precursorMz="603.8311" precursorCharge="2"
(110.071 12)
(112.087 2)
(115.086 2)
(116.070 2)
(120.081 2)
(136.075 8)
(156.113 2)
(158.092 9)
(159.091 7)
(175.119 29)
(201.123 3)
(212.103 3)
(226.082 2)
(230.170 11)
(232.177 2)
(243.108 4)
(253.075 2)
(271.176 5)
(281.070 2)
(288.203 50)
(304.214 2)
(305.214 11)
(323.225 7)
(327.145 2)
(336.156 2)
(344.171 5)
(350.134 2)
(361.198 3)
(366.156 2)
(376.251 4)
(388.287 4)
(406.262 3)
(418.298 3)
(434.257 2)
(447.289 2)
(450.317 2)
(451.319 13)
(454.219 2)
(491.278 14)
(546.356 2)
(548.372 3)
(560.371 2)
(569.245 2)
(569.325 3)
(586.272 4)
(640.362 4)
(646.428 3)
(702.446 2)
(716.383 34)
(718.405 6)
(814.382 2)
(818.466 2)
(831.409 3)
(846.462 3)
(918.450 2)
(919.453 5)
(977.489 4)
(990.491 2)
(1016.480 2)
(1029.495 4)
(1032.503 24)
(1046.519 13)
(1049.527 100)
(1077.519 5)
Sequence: (tmtpro)-ADINQWR
ID confidence: probable
Calculated mass: 1205.6478 Da
Backbone bonds with an ion: 5 of 6
Measured neutral mass: 1205.648 Da
Order not fixed by the main ion series: I3-N4
What each peak is: 175.12 is y(1) | 361.20 is y(2) | 716.38 is y(5) | 831.41 is y(6) | 376.25 is b(1) | 491.28 is b(2) | 718.41 is b(4) | 846.46 is b(5) | 158.09 is y(1)-NH3 | 344.17 is y(2)-NH3 | 586.27 is y(4)-NH3 | 814.38 is y(6)-NH3 | 818.47 is a(5) | 112.09 is immonium R-NH3 | 159.09 is immonium W | 305.21 is intact tag

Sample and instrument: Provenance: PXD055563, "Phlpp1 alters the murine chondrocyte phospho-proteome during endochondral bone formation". This sample is of Mus musculus origin. The sample: material: chondrocytes; extract: total protein (unenriched); fraction: 01. Cleavage enzyme: trypsin. Instrument for these spectra: Orbitrap Fusion Lumos.